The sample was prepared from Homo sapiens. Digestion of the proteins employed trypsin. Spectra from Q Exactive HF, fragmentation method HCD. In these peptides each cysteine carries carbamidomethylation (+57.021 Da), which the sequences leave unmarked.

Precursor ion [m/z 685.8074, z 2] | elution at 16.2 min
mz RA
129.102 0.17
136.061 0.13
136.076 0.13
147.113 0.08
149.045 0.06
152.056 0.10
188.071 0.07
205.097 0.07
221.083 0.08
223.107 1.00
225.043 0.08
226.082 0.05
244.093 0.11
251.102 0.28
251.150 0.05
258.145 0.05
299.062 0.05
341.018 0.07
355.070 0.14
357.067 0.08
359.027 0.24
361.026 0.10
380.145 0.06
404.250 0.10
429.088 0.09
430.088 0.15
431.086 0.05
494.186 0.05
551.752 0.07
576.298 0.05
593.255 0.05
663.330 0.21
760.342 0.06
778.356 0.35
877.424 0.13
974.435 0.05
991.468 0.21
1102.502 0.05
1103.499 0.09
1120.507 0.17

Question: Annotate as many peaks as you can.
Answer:
  129.102 y1-H2O
  136.076 immonium Y
  147.113 y1
  223.107 a2
  226.082 internal EN-H2O
  244.093 internal EN
  251.102 b2
  258.145 y2-H2O
  380.145 b3
  404.250 y3
  494.186 b4
  551.752 y10-H2O^2+
  576.298 y5
  593.255 b5
  663.330 y6
  760.342 y7-H2O
  778.356 y7
  877.424 y8
  974.435 y9-NH3
  991.468 y9
  1102.502 y10-H2O
  1120.507 y10

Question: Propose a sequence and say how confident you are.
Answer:
1. SYENVDSGDKEK, 99%

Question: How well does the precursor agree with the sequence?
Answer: Error in ppm: +0.4 (calculated m/z 685.8072).